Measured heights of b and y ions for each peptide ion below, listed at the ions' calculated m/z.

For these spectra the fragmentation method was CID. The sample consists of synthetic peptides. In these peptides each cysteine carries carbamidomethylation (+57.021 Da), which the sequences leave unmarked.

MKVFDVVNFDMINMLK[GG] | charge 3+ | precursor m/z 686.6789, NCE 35
253.643 5 b4^2
260.143 6 b2
261.156 74 y1
311.157 1 b5^2
359.211 4 b3
360.691 2 b6^2
366.707 5 y5^2
374.240 43 y2
410.225 5 b7^2
432.228 3 y6^2
467.247 8 b8^2
489.741 9 y7^2
505.280 16 y3
506.280 12 b4
540.781 16 b9^2
563.275 10 y8^2
598.294 29 b10^2
619.323 52 y4
620.297 43 y9^2
621.307 21 b5
663.815 27 b11^2
669.831 28 y10^2
719.365 5 y11^2
720.375 35 b6
732.407 23 y5
777.378 17 b13^2
819.443 28 b7
842.898 21 b14^2
850.413 41 y13^2
863.448 19 y6
899.947 100 y14^2
933.486 11 b8
963.994 6 y15^2
978.475 18 y7
1080.555 7 b9
1125.543 6 y8
1195.582 4 b10
1239.586 5 y9
1326.622 3 b11
1437.723 1 y11
1439.706 2 b12

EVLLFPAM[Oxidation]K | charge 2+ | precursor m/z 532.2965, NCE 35
229.118 9 b2
231.623 1 y4^2
294.148 1 y2
342.202 12 b3
361.699 3 y6^2
418.241 25 y7^2
455.286 16 b4
462.238 88 y4
467.775 4 y8^2
602.355 14 b5
609.307 100 y5
699.408 37 b6
722.391 22 y6
770.445 5 b7
835.475 29 y7
917.480 2 b8
934.543 1 y8

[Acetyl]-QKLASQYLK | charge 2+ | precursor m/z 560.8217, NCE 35
242.150 2 b4^2
260.197 3 y2
299.171 4 b2
412.255 21 b3
423.260 7 y3
475.787 100 y8^2
483.293 8 b4
551.319 14 y4
638.351 29 y5
698.383 3 b6
709.388 89 y6
822.472 86 y7
861.446 3 b7
950.567 24 y8
974.531 5 b8

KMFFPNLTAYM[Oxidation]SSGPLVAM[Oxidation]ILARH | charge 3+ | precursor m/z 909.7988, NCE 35
312.178 3 y2
383.215 12 y3
407.211 6 b3
496.299 12 y4
554.280 24 b4
568.834 9 y10^2
597.345 9 y11^2
607.307 3 b10^2
609.383 9 y5
640.861 6 y12^2
651.332 6 b5
680.825 41 b11^2
684.377 9 y13^2
724.341 3 b12^2
756.419 12 y6
757.895 9 y14^2
765.375 6 b6
796.368 47 b14^2
827.456 35 y7
839.426 12 y15^2
844.894 21 b15^2
874.945 12 y16^2
878.459 18 b7
901.436 6 b16^2
925.469 12 y17^2
926.524 15 y8
950.970 6 b17^2
979.507 6 b8
982.011 9 y18^2
986.489 3 b18^2
1039.032 6 y19^2
1039.608 9 y9
1050.544 12 b9
1060.007 3 b19^2
1087.558 100 y20^2
1136.661 21 y10
1161.093 12 y21^2
1173.091 6 b21^2
1193.682 15 y11
1213.607 12 b10
1234.627 38 y22^2
1280.714 6 y12
1286.660 56 b23^2
1300.147 12 y23^2
1360.643 9 b11
1367.746 6 y13
1447.675 6 b12
1534.707 3 b13
1591.728 6 b14

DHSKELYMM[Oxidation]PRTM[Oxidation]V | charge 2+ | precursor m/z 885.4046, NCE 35
253.093 2 b2
340.125 2 b3
468.220 3 b4
597.263 2 b5
619.323 8 y5
651.798 1 y10^2
702.824 2 b11^2
710.347 11 b6
715.846 2 y11^2
759.362 12 y12^2
766.359 6 y6
826.865 36 b13^2
827.891 100 y13^2
873.410 6 b7
897.399 7 y7
1004.451 6 b8
1060.462 14 y8
1151.486 6 b9
1173.547 10 y9
1302.589 10 y10
1430.684 3 y11
1517.716 3 y12

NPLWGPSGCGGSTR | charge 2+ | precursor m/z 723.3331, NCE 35
212.103 2 b2
325.187 21 b3
420.220 2 y4
468.204 2 y10^2
477.242 4 y5
511.266 22 b4
561.243 5 y11^2
568.288 13 b5
617.785 20 y12^2
637.272 2 y6
666.312 21 y13^2
694.294 6 y7
752.373 1 b7
878.378 36 y9
935.400 100 y10
969.425 2 b9
1121.479 42 y11
1234.563 3 y12

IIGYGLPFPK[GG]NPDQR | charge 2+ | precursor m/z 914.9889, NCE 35
303.178 10 y2
484.749 6 y7^2
504.282 14 b5
515.257 11 y4
600.842 1 b10^2
606.810 19 y9^2
617.366 11 b6
629.300 10 y5
663.352 4 y10^2
691.862 4 y11^2
773.394 3 y12^2
801.905 13 y13^2
858.447 3 y14^2
861.487 13 b8
871.438 3 y6
968.491 52 y7
1115.559 4 y8
1200.678 6 b10
1212.612 100 y9
1314.720 5 b11
1325.696 3 y10
1382.718 7 y11
1526.800 6 b13
1602.802 1 y13